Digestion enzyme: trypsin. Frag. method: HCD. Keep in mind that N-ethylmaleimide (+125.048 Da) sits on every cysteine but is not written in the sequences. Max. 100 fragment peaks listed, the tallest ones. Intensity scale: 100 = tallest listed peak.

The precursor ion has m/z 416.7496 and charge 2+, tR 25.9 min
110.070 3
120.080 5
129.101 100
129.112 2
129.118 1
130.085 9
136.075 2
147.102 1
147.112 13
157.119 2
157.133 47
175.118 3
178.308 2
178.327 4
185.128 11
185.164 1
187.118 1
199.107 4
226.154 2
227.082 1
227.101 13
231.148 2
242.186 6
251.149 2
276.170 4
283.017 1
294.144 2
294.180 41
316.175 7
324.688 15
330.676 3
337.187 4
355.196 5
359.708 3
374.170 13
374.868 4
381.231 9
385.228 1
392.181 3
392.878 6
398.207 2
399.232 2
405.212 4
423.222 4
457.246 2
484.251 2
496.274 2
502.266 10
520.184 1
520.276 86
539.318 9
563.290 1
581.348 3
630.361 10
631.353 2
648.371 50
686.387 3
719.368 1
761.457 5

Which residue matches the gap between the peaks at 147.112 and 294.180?
Observed difference: 147.068. Matching residue: phenylalanine (F). Residue mass: 147.068.

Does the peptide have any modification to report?
No modifications to list.

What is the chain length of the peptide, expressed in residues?
7 amino acid residues.

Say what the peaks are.
129.10 -> y1-H2O; 520.28 -> y4; 648.37 -> y5; 157.13 -> a2; 294.18 -> y2; 324.69 -> y5^2; 147.11 -> y1; 227.10 -> int PE; 374.17 -> int PEF; 185.13 -> b2; 502.27 -> y4-H2O; 630.36 -> y5-H2O; 381.23 -> y6^2; 539.32 -> b5; 130.09 -> y1-NH3; 316.18 -> y5-NH3^2; 242.19 -> int LK; 761.46 -> y6; 355.20 -> int KPE; 120.08 -> immonium F; 405.21 -> y3-H2O; 423.22 -> y3; 276.17 -> y2-H2O; 337.19 -> int KPE-H2O; 199.11 -> int PE-CO; 686.39 -> b6; 226.15 -> int KP

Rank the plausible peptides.
1. ALKPEFK (almost certain, 99%)

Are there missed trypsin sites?
Zero missed sites.

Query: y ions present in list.
y1, y2, y3, y4, y5 and y6.

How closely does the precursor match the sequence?
The mass error is -1.0 ppm, as the calculated m/z is 416.7500.

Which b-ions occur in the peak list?
b2, b5 and b6.